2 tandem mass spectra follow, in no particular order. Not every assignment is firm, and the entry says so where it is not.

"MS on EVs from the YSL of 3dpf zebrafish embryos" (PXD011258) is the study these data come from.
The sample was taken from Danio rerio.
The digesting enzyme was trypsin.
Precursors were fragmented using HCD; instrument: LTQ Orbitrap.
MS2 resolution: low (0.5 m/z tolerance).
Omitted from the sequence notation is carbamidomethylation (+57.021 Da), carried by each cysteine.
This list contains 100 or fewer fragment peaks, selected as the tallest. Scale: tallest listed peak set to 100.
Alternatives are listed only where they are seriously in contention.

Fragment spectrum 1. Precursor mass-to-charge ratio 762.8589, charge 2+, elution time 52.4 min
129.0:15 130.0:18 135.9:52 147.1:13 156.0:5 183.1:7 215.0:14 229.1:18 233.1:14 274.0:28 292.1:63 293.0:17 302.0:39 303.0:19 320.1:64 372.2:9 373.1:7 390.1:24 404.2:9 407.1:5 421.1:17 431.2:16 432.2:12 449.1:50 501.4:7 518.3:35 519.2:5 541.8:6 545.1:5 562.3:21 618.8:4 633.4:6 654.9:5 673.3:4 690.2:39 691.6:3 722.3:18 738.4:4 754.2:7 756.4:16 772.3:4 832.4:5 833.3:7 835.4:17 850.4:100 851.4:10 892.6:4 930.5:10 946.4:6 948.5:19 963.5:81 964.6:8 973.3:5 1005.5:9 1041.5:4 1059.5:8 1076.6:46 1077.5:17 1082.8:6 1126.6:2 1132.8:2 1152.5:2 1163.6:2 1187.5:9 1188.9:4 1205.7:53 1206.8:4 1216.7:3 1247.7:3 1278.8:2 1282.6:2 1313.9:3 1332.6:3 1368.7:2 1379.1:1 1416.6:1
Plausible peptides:
#1 [Acetyl]-NYELLCGDNTRK (fairly high)
Elemental formula: C63H101N19O23S | Theoretical neutral mass: 1523.7038 Da | Bonds covered: 10 of 11 | Order not shown by the fragments: T10-R11
Assignments: a1+ 129.0 | y1-NH3+ 130.0 | immonium Y 135.9 | y1+ 147.1 | a2+ 292.1 | b2-H2O+ 302.0 | b2+ 320.1 | y3+ 404.2 | a3+ 421.1 | b3-H2O+ 431.2 | b3+ 449.1 | y4-NH3+ 501.4 | y4+ 518.3 | y4+ 13C 519.2 | b4-NH3+ 545.1 | b4+ 562.3 | y5+ 633.4 | y6-NH3+ 673.3 | y6+ 690.2 | y7-H2O+ 832.4 | y7-NH3+ 833.3 | b6+ 835.4 | y7+ 850.4 | y7+ 13C 851.4 | b7+ 892.6 | y8-NH3+ 946.4 | y8+ 963.5 | y8+ 13C 964.6 | y9-NH3+ 1059.5 | y9+ 1076.6 | y9+ 13C 1077.5 | y10-H2O+ 1187.5 | y10+ 1205.7 | y10+ 13C 1206.8 | y11+ 1368.7

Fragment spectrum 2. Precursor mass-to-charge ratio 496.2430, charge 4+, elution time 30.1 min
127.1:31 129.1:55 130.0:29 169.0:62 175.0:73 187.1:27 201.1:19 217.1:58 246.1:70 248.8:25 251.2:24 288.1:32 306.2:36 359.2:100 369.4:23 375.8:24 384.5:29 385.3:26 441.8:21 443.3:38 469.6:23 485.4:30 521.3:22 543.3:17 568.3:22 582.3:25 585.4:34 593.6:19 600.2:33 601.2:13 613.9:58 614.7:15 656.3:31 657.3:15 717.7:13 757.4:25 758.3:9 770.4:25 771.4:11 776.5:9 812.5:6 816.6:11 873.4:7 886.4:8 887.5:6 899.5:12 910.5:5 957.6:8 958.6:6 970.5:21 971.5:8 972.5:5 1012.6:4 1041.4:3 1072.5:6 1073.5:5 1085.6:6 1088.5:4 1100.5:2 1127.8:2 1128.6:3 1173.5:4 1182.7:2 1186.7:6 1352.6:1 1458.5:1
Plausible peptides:
#1 [Acetyl]-DGTRKPVTDAENCHLAR (medium)
#2 DGTRK[Acetyl]PVTDAENCHLAR (very low)
These differ only in where the modification sits.
Assignments under the best match: y1+ 175.0 | a2+ 187.1 | y2+ 246.1 | y4++ 248.8 | a3+ 288.1 | y3+ 359.2 | b12+++ 443.3 | y9++ 543.3 | b5-H2O+ 582.3 | y10++ 593.6 | b5+ 600.2 | b5+ 13C 601.2 | y5+ 656.3 | y5+ 13C 657.3 | y6+ 770.4 | y6+ 13C 771.4 | b14++ 812.5 | y7+ 899.5 | y8+ 970.5 | y8+ 13C 971.5 | b9+ 1012.6 | y9+ 1085.6